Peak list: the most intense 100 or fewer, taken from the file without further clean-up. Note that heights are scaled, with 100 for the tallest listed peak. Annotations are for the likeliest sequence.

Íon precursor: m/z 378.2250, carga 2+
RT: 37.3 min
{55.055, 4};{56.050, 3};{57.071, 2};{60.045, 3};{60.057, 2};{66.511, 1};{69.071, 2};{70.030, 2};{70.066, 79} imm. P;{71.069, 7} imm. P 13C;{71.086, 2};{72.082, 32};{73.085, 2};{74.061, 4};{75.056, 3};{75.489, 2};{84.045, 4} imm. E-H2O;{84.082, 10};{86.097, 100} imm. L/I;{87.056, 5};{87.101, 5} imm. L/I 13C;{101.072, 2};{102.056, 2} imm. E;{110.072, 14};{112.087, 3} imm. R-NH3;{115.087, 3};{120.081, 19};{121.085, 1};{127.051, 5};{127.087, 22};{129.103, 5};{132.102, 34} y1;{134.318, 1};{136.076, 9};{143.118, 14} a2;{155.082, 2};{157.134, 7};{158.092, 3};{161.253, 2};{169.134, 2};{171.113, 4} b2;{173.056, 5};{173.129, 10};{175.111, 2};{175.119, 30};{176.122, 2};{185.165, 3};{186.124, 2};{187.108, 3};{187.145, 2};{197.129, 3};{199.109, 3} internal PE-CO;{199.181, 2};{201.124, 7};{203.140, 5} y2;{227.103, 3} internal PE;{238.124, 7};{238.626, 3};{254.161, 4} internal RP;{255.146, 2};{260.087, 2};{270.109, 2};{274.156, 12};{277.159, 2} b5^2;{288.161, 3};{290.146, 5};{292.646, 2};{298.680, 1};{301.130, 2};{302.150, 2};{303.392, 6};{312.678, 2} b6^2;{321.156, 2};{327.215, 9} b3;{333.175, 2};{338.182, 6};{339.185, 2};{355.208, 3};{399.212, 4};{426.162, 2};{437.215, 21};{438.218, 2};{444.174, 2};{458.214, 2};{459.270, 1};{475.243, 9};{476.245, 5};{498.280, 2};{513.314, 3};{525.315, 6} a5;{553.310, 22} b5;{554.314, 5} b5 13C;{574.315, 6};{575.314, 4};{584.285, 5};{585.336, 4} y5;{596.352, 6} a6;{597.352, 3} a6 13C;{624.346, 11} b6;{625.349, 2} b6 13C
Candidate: GIRPEAL
Confidence: 60%
Could also be: none found
Precursor neutral mass: 754.435 Da

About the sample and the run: Species of origin: Methanococcus maripaludis. Recorded for this sample: strain: JJ (DSM 2067); genome: CP026606; material: cells; medium: McSe medium. The proteins were cleaved with trypsin. The peptide ions were fragmented by HCD; the mass spectrometer was Q Exactive.